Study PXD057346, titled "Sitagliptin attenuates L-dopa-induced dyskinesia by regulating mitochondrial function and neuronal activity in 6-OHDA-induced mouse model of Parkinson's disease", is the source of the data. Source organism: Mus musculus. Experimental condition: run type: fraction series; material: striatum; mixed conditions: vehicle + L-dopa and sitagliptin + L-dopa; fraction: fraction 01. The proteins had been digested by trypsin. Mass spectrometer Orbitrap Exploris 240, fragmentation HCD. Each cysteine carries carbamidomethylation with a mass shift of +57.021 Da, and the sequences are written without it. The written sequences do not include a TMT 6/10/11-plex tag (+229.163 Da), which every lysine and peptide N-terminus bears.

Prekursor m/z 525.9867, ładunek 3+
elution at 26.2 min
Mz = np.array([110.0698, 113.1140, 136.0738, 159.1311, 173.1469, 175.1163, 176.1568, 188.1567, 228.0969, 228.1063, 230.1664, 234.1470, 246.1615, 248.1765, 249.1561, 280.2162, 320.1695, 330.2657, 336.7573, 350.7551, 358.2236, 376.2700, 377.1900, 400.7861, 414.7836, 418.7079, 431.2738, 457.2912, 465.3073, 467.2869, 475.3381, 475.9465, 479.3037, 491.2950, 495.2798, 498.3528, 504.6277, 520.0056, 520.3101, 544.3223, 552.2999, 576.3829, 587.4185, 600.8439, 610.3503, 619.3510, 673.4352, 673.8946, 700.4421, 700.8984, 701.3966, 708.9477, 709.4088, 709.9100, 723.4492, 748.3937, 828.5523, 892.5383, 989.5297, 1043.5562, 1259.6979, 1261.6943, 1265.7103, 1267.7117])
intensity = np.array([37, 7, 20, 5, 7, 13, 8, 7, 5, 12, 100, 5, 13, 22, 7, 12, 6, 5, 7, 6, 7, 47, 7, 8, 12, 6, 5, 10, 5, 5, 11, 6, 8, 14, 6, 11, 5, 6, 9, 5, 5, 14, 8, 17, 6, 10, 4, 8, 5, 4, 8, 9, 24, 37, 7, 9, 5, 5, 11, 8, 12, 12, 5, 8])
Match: KLQEQDK
Posterior probability: 0.99
Lower-ranked matches: nothing close
PTMs: only the fixed ones; Molecular formula: C61[13C]12H125N14[15N]3O20; Theoretical neutral mass: 1574.9600 Da; Error: -13.8 ppm; Matched intensity: 35%; Backbone bonds with an ion: 6 of 6; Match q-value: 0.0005; Source protein: Sperm-associated antigen 7 (Spag7, Q7TNE3); Neutral mass: 1574.938 Da
Peak annotations:
230.1664	cleaved tag
376.2700	y1+
600.8439	b6++
491.2950	y2+
414.7836	b3++
989.5297	y6+
619.3510	y3+
748.3937	y4+
520.3101	precursor-NH3+++
479.3037	b4++
587.4185	b1+
350.7551	b2++
828.5523	b3+